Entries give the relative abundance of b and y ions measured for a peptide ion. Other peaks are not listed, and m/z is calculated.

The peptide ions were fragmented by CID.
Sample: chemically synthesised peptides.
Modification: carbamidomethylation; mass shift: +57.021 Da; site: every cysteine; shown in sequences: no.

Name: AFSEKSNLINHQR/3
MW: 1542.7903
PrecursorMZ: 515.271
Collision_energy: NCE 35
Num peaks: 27
175.119 1 y1
219.113 6 b2
220.622 1 y3^2+
277.643 2 y4^2+
303.178 5 y2
306.145 1 b3
334.185 3 y5^2+
390.727 1 y6^2+
435.187 2 b4
439.224 2 b8^2+
440.236 7 y3
447.749 2 y7^2+
491.265 21 y8^2+
495.766 3 b9^2+
554.279 36 y4
555.312 19 y9^2+
619.834 10 y10^2+
621.317 3 b11^2+
650.314 1 b6
663.350 100 y11^2+
667.363 6 y5
685.347 3 b12^2+
736.884 6 y12^2+
764.357 3 b7
877.441 13 b8
981.522 1 y8
990.525 1 b9

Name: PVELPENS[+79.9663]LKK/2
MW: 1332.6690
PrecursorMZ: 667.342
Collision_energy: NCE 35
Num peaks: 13
275.208 2 y2
326.171 8 b3
335.170 7 y5^2+
439.255 11 b4
536.308 13 b5
569.281 33 y9^2+
594.289 2 b10^2+
618.815 100 y10^2+
779.393 1 b7
798.376 6 y6
895.428 13 y7
1008.513 2 y8
1187.571 1 b10

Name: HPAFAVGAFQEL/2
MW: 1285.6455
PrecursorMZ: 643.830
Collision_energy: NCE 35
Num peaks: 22
235.119 1 b2
261.145 5 y2
376.198 1 b8^2+
389.203 6 y3
449.732 5 b9^2+
453.224 4 b4
513.761 15 b10^2+
524.262 10 b5
536.271 34 y4
578.283 100 b11^2+
607.309 5 y5
623.330 29 b6
664.330 12 y6
680.352 4 b7
751.389 30 b8
763.398 9 y7
834.436 5 y8
898.457 22 b9
981.504 1 y9
1026.516 25 b10
1052.541 1 y10
1155.558 3 b11

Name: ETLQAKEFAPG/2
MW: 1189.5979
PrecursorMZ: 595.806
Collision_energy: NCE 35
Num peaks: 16
173.092 15 y2
244.129 4 y3
472.240 3 b4
480.761 3 y9^2+
509.764 3 b9^2+
531.285 1 y10^2+
543.277 4 b5
558.290 6 b10^2+
648.335 5 y6
671.372 1 b6
719.372 6 y7
800.415 2 b7
847.431 3 y8
947.483 9 b8
960.515 2 y9
1018.520 100 b9

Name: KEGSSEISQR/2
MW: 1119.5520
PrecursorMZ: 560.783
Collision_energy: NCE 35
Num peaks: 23
175.119 6 y1
245.119 2 b5^2+
258.145 5 b2
303.178 3 y2
315.166 1 b3
360.188 2 y6^2+
390.210 13 y3
402.198 3 b4
403.704 1 y7^2+
432.215 4 y8^2+
473.727 6 b9^2+
489.230 11 b5
496.736 8 y9^2+
503.294 31 y4
618.273 10 b6
632.336 10 y5
719.368 15 y6
731.357 11 b7
806.400 7 y7
818.389 2 b8
863.422 100 y8
946.448 6 b9
992.464 91 y9

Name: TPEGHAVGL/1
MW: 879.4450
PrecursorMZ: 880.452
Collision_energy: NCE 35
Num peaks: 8
496.288 4 y5
522.231 6 b5
553.309 15 y6
593.268 30 b6
682.352 6 y7
692.336 100 b7
749.358 18 b8
779.405 3 y8